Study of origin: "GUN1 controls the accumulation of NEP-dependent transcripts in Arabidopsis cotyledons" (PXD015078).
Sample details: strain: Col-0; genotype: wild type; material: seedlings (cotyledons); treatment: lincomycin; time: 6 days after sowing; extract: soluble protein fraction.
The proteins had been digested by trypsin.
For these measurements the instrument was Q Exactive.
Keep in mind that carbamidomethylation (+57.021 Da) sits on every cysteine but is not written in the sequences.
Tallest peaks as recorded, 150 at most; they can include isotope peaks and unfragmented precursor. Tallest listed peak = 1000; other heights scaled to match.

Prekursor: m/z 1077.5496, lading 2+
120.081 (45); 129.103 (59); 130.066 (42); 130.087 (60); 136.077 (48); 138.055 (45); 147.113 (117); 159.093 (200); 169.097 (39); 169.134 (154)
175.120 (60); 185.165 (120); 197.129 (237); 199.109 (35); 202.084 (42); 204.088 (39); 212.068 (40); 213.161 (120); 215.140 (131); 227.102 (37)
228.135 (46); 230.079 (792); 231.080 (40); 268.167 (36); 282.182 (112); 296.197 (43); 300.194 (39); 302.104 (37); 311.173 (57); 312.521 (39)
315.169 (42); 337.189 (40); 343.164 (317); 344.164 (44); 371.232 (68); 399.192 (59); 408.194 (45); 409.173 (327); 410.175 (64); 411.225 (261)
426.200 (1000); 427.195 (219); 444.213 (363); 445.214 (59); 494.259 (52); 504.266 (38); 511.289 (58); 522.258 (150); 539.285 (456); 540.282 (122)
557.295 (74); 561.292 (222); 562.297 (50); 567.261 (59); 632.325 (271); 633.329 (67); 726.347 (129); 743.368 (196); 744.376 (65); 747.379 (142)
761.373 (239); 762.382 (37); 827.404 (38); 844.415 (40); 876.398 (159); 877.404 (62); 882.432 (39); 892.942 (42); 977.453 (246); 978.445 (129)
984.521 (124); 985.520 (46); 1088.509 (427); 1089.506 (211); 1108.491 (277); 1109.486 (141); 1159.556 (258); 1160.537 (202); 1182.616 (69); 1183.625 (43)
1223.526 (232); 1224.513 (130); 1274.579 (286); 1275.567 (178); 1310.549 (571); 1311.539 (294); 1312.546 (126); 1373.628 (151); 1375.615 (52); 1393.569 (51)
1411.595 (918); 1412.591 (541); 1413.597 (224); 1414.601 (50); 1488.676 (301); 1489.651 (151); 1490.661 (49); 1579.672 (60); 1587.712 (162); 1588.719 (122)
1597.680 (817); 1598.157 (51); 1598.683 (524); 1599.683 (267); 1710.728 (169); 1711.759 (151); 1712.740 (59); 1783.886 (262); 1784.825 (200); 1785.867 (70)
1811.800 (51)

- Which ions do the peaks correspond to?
  y1 175.12, y6 747.38, y9 1088.51, y10 1159.56, y11 1274.58, y12 1373.63, y13 1488.68, y14 1587.71, y16 1783.89, b2 213.16, b3 300.19, b4 371.23, y7-18 844.42, b3-18 282.18, a2 185.17, Imm-W 159.09, y9 isotope 1089.51, y14 isotope 1588.72

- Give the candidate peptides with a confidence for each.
  VLSAPVVDVDAPEDASWIDR
Probability: 0.99
Alternative assignments: none found

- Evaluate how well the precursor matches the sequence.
  The calculated m/z is 1077.5393, so the error is +9.6 ppm.

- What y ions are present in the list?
  y1, y6, y9, y10, y11, y12, y13, y14 and y16.

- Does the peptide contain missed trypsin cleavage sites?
  None.